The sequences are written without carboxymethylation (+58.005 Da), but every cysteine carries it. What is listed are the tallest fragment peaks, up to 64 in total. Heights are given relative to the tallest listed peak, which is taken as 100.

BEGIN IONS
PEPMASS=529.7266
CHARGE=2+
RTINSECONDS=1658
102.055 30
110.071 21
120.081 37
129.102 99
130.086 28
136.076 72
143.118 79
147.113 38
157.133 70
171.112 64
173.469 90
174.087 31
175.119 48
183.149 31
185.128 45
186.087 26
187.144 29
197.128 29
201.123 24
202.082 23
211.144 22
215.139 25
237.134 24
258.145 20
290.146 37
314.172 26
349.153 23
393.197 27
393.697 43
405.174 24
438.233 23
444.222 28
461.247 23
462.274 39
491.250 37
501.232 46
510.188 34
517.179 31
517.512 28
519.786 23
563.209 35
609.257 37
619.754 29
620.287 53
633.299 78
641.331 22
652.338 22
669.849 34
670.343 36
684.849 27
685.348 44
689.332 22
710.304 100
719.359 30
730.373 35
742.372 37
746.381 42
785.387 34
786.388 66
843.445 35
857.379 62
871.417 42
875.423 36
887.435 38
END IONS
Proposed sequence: NSFTVDCSK
Match probability: 99%
Chemical formula: C43H67N11O18S
Monoisotopic mass: 1057.4386 Da
Precursor mass error: +0.0 ppm
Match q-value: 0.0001
Neutral mass: 1057.439 Da
Order taken from the database: N1-S2, D6-S8
Fragment annotation: [(710.304, "y(6)"), (129.102, "y(1)-H2O"), (857.379, "y(7)"), (147.113, "y(1)"), (120.081, "Imm-F"), (609.257, "y(5)"), (510.188, "y(4)"), (174.087, "a(2)"), (130.086, "y(1)-NH3"), (202.082, "b(2)"), (349.153, "b(3)")]

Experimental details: The sample was taken from Sus scrofa. Sample conditions: material: vocal fold; treatment: native (not decellularized). Enzyme used for proteolysis: trypsin. MS instrument: Orbitrap Fusion.